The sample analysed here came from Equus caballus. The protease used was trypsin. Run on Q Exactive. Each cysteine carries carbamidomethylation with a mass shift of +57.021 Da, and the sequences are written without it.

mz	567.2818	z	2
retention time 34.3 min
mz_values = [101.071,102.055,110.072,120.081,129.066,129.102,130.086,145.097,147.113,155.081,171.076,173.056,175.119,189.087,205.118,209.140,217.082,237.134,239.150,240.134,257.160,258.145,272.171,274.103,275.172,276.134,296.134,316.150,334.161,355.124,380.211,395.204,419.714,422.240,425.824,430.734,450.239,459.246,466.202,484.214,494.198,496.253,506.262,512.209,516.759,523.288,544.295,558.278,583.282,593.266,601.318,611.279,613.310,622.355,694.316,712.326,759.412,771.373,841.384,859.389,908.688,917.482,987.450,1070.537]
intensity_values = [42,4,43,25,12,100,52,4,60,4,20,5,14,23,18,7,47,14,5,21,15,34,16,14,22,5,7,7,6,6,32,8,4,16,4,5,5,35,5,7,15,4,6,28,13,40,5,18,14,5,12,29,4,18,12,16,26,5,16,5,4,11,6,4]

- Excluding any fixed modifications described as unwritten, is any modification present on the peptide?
  None to report.

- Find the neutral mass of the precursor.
  (m/z − 1.00728) × 2 = 1132.549 Da.

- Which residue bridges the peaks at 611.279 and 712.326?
  The distance between the peaks is 101.047, which fits the residue mass of threonine (T), 101.048.

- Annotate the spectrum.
  147.113 is y1 +K | 275.172 is y2 +Q | 422.240 is y3 +F | 523.288 is y4 +T | 622.355 is y5 +V | 759.412 is y6 +H | 380.211 is y6^2 | 430.734 is y7^2 +T | 917.482 is y8 +G | 459.246 is y8^2 | 516.759 is y9^2 +D | 217.082 is b2 +TD | 274.103 is b3 +G | 512.209 is b5 +TH | 611.279 is b6 +V | 712.326 is b7 +T | 859.389 is b8 +F | 987.450 is b9 +Q | 129.102 is y1-18 | 130.086 is y1-17 | 257.160 is y2-18 | 258.145 is y2-17 | 506.262 is y4-17 | 450.239 is y8-18^2 | 494.198 is b5-18 | 593.266 is b6-18 | 694.316 is b7-18 | 841.384 is b8-18 | 189.087 is a2 | 484.214 is a5 | 583.282 is a6 | 558.278 is precursor-18^2 | 173.056 is internal DG | 209.140 is internal HV-28 | 237.134 is internal HV | 276.134 is internal FQ | 296.134 is internal GTH | 395.204 is internal GTHV | 101.071 is imm. Q | 110.072 is imm. H | 120.081 is imm. F

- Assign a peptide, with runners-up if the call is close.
  TDGTHVTFQK, 99%

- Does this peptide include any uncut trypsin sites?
  No missed sites.

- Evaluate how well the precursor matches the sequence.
  We calculate m/z 567.2829, so the error is -2.0 ppm.

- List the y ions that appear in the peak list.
  y1, y2, y3, y4, y5, y6, y7, y8 and y9.